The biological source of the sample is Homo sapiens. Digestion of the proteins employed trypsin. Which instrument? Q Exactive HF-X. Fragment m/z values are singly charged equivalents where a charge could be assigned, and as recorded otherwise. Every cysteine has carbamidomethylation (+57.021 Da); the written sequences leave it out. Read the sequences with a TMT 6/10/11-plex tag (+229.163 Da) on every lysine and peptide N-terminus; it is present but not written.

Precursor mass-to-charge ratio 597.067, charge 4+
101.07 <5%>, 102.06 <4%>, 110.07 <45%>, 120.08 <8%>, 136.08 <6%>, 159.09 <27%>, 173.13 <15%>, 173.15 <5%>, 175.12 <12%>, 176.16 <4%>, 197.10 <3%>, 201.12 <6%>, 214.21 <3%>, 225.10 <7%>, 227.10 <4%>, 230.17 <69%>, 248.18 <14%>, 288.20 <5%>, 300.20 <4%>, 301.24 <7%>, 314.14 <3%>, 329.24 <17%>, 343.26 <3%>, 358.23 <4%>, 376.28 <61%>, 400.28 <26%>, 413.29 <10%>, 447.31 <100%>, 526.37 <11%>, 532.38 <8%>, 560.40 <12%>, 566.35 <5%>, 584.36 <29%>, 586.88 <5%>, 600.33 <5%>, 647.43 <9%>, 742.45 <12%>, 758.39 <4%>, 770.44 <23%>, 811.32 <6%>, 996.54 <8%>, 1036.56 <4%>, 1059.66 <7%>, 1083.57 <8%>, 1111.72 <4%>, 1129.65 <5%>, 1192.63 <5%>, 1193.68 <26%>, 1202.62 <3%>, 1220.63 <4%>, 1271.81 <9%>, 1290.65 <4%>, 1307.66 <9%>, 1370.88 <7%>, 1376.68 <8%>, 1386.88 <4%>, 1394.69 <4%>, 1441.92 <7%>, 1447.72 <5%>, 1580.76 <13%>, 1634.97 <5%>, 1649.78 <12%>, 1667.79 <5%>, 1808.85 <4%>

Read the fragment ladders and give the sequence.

The neutral mass of the precursor (m/z 597.067, 4+) is 2384.239 Da.

The y series goes from the C-terminus, and its starting value is water plus a proton (19.018):
y1 376.28: +357.26 = K(+229.16)
y2 447.31: +71.03 = A
y3 560.40: +113.09 = L/I
y4 647.43: +87.03 = S
From the last y ion to the whole peptide (MH+): 1737.82 = a gap, left open

b ladder (N-terminus first), start = proton (1.007):
b1 329.24: +328.23 = V with the terminal +229.16
b2 400.28: +71.04 = A
b4 584.36: +184.08 = possibly P + S
b5 770.44: +186.08 = W
b7 996.54: +226.10 = possibly E + P
b8 1083.57: +87.03 = S
b9 1220.63: +137.06 = H
b10 1307.66: +87.03 = S
b11 1394.69: +87.03 = S
b? 1580.76: +186.07 = possibly W, or A + D, or E + G
b? 1667.79: +87.03 = S

Across the two ladders, b 1667.79 to the complement of y 647.43: 71.03 = A

These singly charged ions give only part of the sequence: VA<gap 184.08>W<gap 226.10>SHSS<gap 186.07>SASLAK. L stands for leucine or isoleucine, which have the same mass.

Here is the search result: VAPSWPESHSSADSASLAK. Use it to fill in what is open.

PS accounts for the 184.08 gap (calc. 184.085).
PE accounts for the 226.10 gap (calc. 226.095).
AD accounts for the 186.07 gap (calc. 186.064).
The peptide's calculated mass is 2384.238 Da.

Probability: 99%
Labelled peaks: 102.06: immonium E, 110.07: immonium H, 159.09: immonium W, 173.13: int. SL-28, 197.10: int. SH-28, 201.12: int. SL, 225.10: int. SH, 227.10: int. PE, 230.17: tag ion, 301.24: a1, 314.14: int. PES, 329.24: b1, 376.28: y1, 400.28: b2, 447.31: y2, 560.40: y3, 566.35: b4-18, 584.36: b4, 647.43: y4, 742.45: a5, 770.44: b5, 996.54: b7, 1083.57: b8, 1192.63: a9, 1202.62: b9-18, 1220.63: b9, 1307.66: b10, 1376.68: b11-18, 1394.69: b11, 1447.72: b12-18, 1580.76: b13, 1649.78: b14-18, 1667.79: b14